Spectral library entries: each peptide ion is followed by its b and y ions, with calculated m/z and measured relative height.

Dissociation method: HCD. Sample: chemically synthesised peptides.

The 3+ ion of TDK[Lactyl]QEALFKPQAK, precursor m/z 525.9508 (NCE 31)
147.113 55 y1
217.082 31 b2
218.150 48 y2
286.182 4 y5(2+)
346.208 2 y3
359.716 2 y6(2+)
417.198 26 b3
443.261 100 y4
451.777 12 y8(2+)
516.298 18 y9(2+)
545.257 7 b4
571.356 38 y5
580.327 28 y10(2+)
674.299 15 b5
680.385 43 y11(2+)
715.370 13 b12(2+)
718.425 30 y6
737.899 58 y12(2+)
745.336 7 b6
831.509 36 y7
902.546 21 y8
1031.588 19 y9
1133.584 1 b9

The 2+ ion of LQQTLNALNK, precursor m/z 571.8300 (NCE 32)
147.113 37 y1
242.150 100 b2
261.156 40 y2
280.164 2 y5(2+)
336.706 1 y6(2+)
370.208 9 b3
374.240 25 y3
387.229 4 y7(2+)
445.277 23 y4
451.259 3 y8(2+)
471.256 4 b4
559.320 30 y5
584.340 3 b5
672.404 25 y6
698.383 1 b6
769.420 2 b7
773.452 54 y7
882.504 1 b8
901.510 83 y8
1029.569 4 y9

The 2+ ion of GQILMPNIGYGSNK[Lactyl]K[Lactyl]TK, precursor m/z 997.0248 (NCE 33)
147.113 5 y1
186.087 76 b2
299.171 99 b3
412.255 28 b4
448.277 11 y3
543.296 4 b5
648.393 10 y4
725.880 14 y12(2+)
762.436 6 y5
791.401 5 y13(2+)
849.468 8 y6
906.489 25 y7
1069.552 15 y8
1126.574 52 y9
1239.658 15 y10
1353.701 9 y11
1450.754 100 y12
1581.794 12 y13

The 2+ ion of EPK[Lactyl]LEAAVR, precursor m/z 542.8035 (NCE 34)
175.119 26 y1
227.103 1 b2
274.187 9 y2
345.224 17 y3
416.262 52 y4
427.219 4 b3
429.756 6 y7(2+)
478.282 13 y8(2+)
545.304 100 y5
658.388 82 y6
858.504 27 y7